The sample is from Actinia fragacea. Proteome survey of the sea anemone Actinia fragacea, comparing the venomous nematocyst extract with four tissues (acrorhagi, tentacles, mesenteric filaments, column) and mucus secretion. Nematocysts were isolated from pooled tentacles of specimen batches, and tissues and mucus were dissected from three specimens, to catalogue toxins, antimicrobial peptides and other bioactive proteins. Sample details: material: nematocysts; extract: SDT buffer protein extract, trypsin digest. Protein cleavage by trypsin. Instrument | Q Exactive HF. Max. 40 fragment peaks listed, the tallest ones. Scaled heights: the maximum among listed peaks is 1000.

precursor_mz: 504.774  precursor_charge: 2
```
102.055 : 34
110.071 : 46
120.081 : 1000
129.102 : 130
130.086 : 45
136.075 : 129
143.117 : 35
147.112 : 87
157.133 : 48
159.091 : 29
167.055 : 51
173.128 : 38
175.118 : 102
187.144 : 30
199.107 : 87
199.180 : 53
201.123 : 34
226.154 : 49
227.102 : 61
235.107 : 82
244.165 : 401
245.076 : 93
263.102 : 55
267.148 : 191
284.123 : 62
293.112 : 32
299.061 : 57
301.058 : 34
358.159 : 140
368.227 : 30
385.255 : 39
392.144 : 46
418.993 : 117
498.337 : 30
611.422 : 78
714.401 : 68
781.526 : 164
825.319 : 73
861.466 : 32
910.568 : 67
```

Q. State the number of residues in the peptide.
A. The peptide has 8 residues.

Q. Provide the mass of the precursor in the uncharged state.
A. Using (m/z − 1.00728) × 2, the mass is 1007.533 Da.

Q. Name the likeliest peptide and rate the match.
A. FFDELIPK, 99%

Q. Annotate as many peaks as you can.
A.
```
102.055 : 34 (imm. E)
110.071 : 46 (unknown)
120.081 : 1000 (imm. F)
129.102 : 130 (y1-H2O)
130.086 : 45 (y1-NH3)
136.075 : 129 (unknown)
143.117 : 35 (unknown)
147.112 : 87 (y1)
157.133 : 48 (unknown)
159.091 : 29 (unknown)
167.055 : 51 (unknown)
173.128 : 38 (unknown)
175.118 : 102 (unknown)
187.144 : 30 (unknown)
199.107 : 87 (unknown)
199.180 : 53 (unknown)
201.123 : 34 (unknown)
226.154 : 49 (y2-H2O)
227.102 : 61 (unknown)
235.107 : 82 (int FD-CO)
244.165 : 401 (y2)
245.076 : 93 (int DE)
263.102 : 55 (int FD)
267.148 : 191 (a2)
284.123 : 62 (unknown)
293.112 : 32 (unknown)
299.061 : 57 (unknown)
301.058 : 34 (unknown)
358.159 : 140 (int DEL)
368.227 : 30 (unknown)
385.255 : 39 (unknown)
392.144 : 46 (int FDE)
418.993 : 117 (unknown)
498.337 : 30 (unknown)
611.422 : 78 (unknown)
714.401 : 68 (y6)
781.526 : 164 (unknown)
825.319 : 73 (unknown)
861.466 : 32 (y7)
910.568 : 67 (unknown)
```

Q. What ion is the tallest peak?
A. Peak at m/z 120.081, assigned imm. F: the immonium ion of phenylalanine.